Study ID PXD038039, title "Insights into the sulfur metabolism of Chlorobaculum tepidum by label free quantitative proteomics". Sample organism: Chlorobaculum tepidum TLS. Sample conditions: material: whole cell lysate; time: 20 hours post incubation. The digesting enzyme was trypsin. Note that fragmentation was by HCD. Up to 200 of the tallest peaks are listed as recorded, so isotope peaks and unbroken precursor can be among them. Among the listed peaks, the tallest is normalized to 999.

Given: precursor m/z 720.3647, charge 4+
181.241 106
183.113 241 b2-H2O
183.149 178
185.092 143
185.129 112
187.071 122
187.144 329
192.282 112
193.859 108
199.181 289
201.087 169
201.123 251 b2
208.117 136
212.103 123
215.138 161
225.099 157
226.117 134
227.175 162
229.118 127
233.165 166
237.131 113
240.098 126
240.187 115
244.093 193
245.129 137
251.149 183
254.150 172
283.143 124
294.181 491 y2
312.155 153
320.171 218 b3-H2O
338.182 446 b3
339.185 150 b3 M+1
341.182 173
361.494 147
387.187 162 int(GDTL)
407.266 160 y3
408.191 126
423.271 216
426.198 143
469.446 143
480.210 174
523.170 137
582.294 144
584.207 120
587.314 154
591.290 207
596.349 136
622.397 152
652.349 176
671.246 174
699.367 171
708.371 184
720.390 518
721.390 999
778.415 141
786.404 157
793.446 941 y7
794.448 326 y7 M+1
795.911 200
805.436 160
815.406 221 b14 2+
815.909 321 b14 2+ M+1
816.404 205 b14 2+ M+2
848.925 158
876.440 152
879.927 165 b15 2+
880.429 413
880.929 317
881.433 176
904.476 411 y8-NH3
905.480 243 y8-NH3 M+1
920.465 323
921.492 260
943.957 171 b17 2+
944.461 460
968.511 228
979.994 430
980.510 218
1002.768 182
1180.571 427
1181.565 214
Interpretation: ISHLSNLTM[Oxidation]RPFTDEAGAQGDTLIFK
Probability: 90%
Other contenders: -
Modified residues: oxidation on M9
Formula: C126H200N34O41S
Calculated mass: 2877.4331 Da
Bonds covered: 8 of 25
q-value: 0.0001